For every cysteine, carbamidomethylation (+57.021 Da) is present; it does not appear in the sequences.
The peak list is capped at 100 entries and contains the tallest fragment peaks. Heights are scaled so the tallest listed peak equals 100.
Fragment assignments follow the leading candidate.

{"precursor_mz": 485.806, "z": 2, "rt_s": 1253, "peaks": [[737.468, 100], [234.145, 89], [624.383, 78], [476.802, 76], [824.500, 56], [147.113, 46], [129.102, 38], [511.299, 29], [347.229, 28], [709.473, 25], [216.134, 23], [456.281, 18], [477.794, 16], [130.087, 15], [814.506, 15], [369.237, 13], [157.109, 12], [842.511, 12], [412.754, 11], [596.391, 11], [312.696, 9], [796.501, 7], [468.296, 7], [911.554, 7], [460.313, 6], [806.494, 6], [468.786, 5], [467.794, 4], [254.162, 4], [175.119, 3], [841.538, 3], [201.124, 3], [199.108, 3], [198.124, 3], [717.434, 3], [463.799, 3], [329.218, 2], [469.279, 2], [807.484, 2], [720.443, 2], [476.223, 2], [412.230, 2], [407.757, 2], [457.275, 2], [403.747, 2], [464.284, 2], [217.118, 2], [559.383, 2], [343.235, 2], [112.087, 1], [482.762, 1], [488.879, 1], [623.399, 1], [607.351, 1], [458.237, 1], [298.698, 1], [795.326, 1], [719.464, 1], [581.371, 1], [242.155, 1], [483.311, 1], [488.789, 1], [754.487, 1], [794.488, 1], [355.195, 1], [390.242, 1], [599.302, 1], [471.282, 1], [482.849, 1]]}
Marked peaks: y1 +K at 147.113, y2 +S at 234.145, y3 +L at 347.229, y4 +I at 460.313, y5 +V at 559.383, y8 +PGT at 814.506, y8^2 at 407.757, b2 +RP at 254.162, b4 +GT at 412.230, b5 +V at 511.299, b6 +I at 624.383, b6^2 at 312.696, b7 +L at 737.468, b7^2 at 369.237, b8 +S at 824.500, b8^2 at 412.754, y1-H2O at 129.102, y1-NH3 at 130.087, y2-H2O at 216.134, y2-NH3 at 217.118, y3-H2O at 329.218, y8-H2O at 796.501, b7-H2O at 719.464, b7-NH3 at 720.443, b8-H2O at 806.494, b8-H2O^2 at 403.747, a6 at 596.391, a7 at 709.473, prec-H2O^2 at 476.802, internal TV at 201.124, internal PGTV at 355.195, immonium R-NH3 at 112.087
Hits:
1) RPGTVILSK	confident
PTMs: none
Calculated mass: 969.5971 Da
Share of listed intensity explained: 84%
Order not shown by the fragments: G3-T4

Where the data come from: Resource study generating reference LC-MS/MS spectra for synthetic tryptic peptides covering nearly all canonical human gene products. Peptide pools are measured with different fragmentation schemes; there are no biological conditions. Sample details: run type: standard. Precursor fragmentation: HCD. Source: synthetic peptides.